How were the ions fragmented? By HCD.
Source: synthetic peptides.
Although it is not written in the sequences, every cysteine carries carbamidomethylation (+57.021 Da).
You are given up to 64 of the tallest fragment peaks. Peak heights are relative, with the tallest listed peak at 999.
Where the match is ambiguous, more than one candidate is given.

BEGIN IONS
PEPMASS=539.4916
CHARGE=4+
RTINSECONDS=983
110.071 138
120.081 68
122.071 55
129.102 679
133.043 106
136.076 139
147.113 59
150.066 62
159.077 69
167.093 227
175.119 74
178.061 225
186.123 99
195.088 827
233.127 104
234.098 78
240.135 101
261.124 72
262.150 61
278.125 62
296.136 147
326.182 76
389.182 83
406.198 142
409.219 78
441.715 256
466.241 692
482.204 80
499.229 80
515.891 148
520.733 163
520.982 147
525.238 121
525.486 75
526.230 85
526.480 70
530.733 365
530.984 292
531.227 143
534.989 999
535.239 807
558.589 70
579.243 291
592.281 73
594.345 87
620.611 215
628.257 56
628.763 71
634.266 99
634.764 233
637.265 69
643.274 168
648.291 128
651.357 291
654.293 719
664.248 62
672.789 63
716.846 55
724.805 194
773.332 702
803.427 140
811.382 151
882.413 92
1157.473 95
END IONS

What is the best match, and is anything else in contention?
GHTGEKPYQCDACGKGFSR
Assignment confidence: 99%

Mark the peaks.
| m/z | ion |
|---|---|
| 534.989 | parent-H2O^4 |
| 195.088 | b2 |
| 535.239 | parent-NH3^4 |
| 654.293 | y17^3 |
| 773.332 | y13^2 |
| 466.241 | y4 |
| 579.243 | y10^2 |
| 651.357 | y6 |
| 441.715 | y8^2 |
| 634.764 | y11-NH3^2 |
| 167.093 | a2 |
| 620.611 | y16^3 |
| 724.805 | y12^2 |
| 643.274 | y11^2 |
| 811.382 | y7 |
| 515.891 | y13^3 |
| 296.136 | b3 |
| 406.198 | y7^2 |
| 136.076 | immonium Y |
| 110.071 | immonium H |
| 525.238 | y18^4 |
| 133.043 | immonium C(cam) |
| 233.127 | PY-CO internal |
| 186.123 | GK internal |
| 634.266 | y11-H2O^2 |
| 1157.473 | y10 |
| 389.182 | PYQ internal |
| 499.229 | y9^2 |
| 482.204 | b5 |
| 409.219 | y3 |
| 326.182 | y6^2 |
| 525.486 | y18^4 isotope |
| 175.119 | y1 |
| 592.281 | b6-H2O |
| 261.124 | PY internal |
| 628.763 | b11-H2O^2 isotope |
| 558.589 | y14^3 |
| 637.265 | b11^2 |
| 159.077 | TG internal |
| 120.081 | immonium F |
| 672.789 | b12^2 |
| 278.125 | b3-H2O |
| 262.150 | y2 |
| 628.257 | b11-H2O^2 |